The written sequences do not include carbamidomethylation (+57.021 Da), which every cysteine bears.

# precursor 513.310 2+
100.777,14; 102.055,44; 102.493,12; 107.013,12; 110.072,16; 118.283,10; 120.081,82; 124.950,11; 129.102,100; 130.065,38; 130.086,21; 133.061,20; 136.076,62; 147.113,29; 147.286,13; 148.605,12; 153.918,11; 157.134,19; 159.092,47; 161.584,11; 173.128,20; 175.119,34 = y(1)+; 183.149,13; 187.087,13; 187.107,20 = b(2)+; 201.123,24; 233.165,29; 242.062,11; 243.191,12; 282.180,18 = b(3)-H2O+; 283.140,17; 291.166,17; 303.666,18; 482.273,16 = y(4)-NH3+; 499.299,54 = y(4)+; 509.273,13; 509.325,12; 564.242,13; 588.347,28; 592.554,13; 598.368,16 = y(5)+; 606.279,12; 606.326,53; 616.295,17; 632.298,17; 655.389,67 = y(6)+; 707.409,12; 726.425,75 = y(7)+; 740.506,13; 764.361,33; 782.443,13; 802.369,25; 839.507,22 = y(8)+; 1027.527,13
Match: VSIAGVPVQR
Assignment confidence: near certain, 99%
Modified residues: none
Explained intensity: 24%
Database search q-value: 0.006
Source protein: Putative acetyl-hydrolase LipR (lipR, P9WK85)
Position in protein: 51-60
Protein's organism: Mycobacterium tuberculosis
Neutral mass: 1024.605 Da
Order taken from the database: V1-S2, P7-Q9
Likely co-fragmented peptide: KAADETWEPFASGK (3+, m/z 512.92): 147.113 (y(1)+), 291.166 (y(3)+), 509.273 (y(5)+), 606.326 (y(6)+), 616.295 (b(6)+), 802.369 (b(7)+)

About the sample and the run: Species listed for the study: Homo sapiens and Mycobacterium tuberculosis H37Rv. Recorded for this sample: material: exhaled breath condensate; extract: total protein, trypsin digest. The digest was prepared with trypsin. Acquisition instrument: Q Exactive HF-X.